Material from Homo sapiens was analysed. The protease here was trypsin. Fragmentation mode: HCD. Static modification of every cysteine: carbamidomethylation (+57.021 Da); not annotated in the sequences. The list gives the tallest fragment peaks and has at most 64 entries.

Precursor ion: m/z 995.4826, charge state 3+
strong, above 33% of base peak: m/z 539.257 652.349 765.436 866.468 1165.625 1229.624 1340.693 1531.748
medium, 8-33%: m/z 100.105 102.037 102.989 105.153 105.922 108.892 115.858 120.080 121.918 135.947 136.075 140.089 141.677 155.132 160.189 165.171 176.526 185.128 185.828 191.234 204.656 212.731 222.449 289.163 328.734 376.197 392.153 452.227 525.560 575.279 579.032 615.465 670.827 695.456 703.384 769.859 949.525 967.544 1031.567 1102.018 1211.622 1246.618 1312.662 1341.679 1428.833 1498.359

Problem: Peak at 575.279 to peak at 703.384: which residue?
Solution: A residue mass of 128.095, that of lysine (K), matches the observed gap of 128.105.

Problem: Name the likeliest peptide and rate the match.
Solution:
* IAENFKVFDFELSSQDM[Oxidation]TTLLSYNR, probability 0.99

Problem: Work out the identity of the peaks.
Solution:
y2 289.163
y3 452.227
y4 539.257
y5 652.349
y6 765.436
y7 866.468
b2 185.128
b5 575.279
b6 703.384
b8 949.525
b10 1211.622
b11++ 670.827
b19-NH3++ 1102.018
imm(F) 120.080
imm(Y) 136.075

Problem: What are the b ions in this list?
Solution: b2, b5, b6, b8, b10 and b11.

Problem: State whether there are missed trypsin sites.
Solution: n = 1; after K6.

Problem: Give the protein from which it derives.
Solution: Aldo-keto reductase family 1 member B1 (AKR1B1, P15121), residues 270 to 294.